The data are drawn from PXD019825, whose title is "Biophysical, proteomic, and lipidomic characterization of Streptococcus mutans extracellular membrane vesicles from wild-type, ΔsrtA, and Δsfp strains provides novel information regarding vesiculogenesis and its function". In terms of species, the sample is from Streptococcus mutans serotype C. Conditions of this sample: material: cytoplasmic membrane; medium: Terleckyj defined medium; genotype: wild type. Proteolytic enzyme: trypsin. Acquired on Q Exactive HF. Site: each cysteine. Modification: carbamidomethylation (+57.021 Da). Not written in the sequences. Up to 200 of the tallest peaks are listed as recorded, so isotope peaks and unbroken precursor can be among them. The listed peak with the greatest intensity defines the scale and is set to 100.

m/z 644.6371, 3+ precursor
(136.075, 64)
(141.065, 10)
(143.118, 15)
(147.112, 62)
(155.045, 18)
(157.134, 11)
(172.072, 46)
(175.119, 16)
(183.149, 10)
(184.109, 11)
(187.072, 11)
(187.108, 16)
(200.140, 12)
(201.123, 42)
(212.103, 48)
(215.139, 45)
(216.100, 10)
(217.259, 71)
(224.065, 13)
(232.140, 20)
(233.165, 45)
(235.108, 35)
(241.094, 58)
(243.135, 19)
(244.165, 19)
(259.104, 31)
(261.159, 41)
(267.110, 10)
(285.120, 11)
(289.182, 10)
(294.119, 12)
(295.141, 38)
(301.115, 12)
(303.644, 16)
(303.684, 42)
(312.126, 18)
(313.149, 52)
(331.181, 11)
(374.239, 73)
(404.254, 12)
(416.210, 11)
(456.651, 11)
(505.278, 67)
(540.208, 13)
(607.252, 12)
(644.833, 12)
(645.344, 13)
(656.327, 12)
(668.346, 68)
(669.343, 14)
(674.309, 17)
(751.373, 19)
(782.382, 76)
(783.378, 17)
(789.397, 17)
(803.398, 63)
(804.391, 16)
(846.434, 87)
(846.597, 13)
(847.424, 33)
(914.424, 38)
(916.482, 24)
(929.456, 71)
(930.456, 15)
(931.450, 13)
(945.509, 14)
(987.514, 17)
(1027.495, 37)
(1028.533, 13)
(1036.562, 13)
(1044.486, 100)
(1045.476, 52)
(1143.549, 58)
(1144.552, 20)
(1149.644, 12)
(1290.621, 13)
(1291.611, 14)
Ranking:
1. GNSAPNTFVDFNYMGGIK [secure, 99%]
Modifications: none
Theoretical neutral mass: 1930.8883 Da
Mass error: +0.6 ppm
Intensity explained: 44%
Backbone bonds with an ion: 11 of 17
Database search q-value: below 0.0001
Observed mass: 1930.889 Da
Stretches of unproven order: G1-N2, A4-T7, G15-I17
What each peak is:
147.112,y1+
374.239,y4+
505.278,y5+
668.346,y6+
782.382,y7+
929.456,y8+
1044.486,y9+
1143.549,y10+
1290.621,y11+
172.072,b2+
259.104,b3+
155.045,b2-NH3+
241.094,b3-H2O+
312.126,b4-H2O+
295.141,internal PNT-H2O
313.149,internal PNT
540.208,internal DFNY
136.075,Imm-Y
783.378,y7+ isotope
930.456,y8+ isotope
1144.552,y10+ isotope